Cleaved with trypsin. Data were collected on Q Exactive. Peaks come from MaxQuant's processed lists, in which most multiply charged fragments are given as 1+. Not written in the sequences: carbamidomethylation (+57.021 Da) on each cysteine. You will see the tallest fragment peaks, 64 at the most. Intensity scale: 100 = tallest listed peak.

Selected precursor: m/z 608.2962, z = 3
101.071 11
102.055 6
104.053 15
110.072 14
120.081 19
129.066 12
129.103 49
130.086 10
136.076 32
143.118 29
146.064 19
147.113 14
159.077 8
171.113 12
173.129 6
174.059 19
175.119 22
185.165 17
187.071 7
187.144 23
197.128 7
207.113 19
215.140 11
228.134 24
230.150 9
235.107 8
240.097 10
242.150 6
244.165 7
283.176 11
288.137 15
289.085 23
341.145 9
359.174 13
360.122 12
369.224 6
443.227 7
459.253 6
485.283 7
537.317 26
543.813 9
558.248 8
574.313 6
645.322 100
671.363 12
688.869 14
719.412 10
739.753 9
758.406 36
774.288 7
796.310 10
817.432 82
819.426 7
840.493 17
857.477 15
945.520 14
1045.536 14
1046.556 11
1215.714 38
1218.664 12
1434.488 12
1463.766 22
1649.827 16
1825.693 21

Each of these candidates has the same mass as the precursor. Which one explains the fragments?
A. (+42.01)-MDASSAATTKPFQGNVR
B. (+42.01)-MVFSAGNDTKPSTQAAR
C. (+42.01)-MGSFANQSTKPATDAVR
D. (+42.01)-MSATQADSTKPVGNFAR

Answer A: (+42.01)-MDASSAATTKPFQGNVR.

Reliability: near certain
Explained peaks: y7 at 817.432 | b2 at 289.085 | y14 at 1463.766 | y1 at 175.119 | a1 at 146.064 | b1 at 174.059 | imm(F) at 120.081 | y16 at 1649.827 | imm(M) at 104.053 | y8 at 945.520 | y13^2 at 688.869 | y11 at 1218.664 | b3 at 360.122 | imm(Q) at 101.071 | y10^2 at 574.313